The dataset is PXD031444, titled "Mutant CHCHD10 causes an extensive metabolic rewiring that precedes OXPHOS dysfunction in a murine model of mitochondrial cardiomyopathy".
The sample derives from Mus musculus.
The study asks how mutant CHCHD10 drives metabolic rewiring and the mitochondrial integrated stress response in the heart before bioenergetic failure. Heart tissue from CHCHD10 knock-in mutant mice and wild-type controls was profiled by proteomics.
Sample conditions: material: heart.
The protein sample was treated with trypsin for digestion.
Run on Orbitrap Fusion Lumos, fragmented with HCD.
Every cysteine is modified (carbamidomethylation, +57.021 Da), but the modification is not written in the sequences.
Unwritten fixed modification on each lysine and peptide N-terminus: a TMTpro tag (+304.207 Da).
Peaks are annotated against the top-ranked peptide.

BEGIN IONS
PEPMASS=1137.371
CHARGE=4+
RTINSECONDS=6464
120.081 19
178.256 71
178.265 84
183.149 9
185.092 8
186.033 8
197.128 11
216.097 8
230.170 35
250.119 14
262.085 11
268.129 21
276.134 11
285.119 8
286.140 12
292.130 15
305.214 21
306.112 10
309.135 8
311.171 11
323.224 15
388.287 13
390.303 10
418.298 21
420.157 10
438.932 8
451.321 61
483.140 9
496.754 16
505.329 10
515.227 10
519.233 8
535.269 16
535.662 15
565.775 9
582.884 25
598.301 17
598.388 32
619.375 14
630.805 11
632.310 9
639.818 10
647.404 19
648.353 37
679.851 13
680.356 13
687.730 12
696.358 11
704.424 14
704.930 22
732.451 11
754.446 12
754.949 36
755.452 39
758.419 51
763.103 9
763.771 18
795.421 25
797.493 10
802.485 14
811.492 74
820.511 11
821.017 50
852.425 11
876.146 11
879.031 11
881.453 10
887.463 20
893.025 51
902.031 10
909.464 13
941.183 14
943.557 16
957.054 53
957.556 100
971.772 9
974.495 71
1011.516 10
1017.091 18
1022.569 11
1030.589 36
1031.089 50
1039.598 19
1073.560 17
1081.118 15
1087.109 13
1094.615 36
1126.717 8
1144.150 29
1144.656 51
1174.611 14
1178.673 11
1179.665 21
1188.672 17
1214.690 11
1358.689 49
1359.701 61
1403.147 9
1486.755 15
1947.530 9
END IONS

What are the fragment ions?
451.321 y1 +K, 598.388 y2 +F, 758.419 y3 +C, 887.463 y4 +E, 974.495 y5 +S, 1073.560 y6 +V, 1174.611 y7 +T, 1358.689 y9 +PS, 679.851 y9²⁺, 1486.755 y11 +GA, 418.298 b1 +I, 505.329 b2 +S, 619.375 b3 +N, 732.451 b4 +L, 582.884 b5²⁺ +K, 647.404 b6²⁺ +E, 704.424 b7²⁺ +N, 754.949 b8²⁺ +T, 811.492 b9²⁺ +L, 893.025 b10²⁺ +Y, 957.054 b11²⁺ +Q, 1030.589 b12²⁺ +F, 1094.615 b13²⁺ +Q, 1144.150 b14²⁺ +V, 802.485 b9-H2O²⁺, 1178.673 b15-H2O²⁺, 390.303 a1, 268.129 internal PST-H2O, 286.140 internal PST, 306.112 internal SAM[Oxidation], 420.157 internal SAM[Oxidation]N, 120.081 F immonium, 305.214 tag ion, 680.356 y9²⁺ 13C, 704.930 b7²⁺ 13C, 755.452 b8²⁺ 13C, 957.556 b11²⁺ 13C, 1031.089 b12²⁺ 13C, 1144.656 b14²⁺ 13C, 1359.701 y9 13C

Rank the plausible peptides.
ISNLKENTLYQFQVSAM[Oxidation]NIAGLGAPSTVSECFK, fairly confident

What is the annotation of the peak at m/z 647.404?
m/z 647.404 = b6²⁺; the first 6 residues (ISNLKE), charge 2+.

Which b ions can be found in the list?
b1, b2, b3, b4, b5, b6, b7, b8, b9, b10, b11, b12, b13 and b14.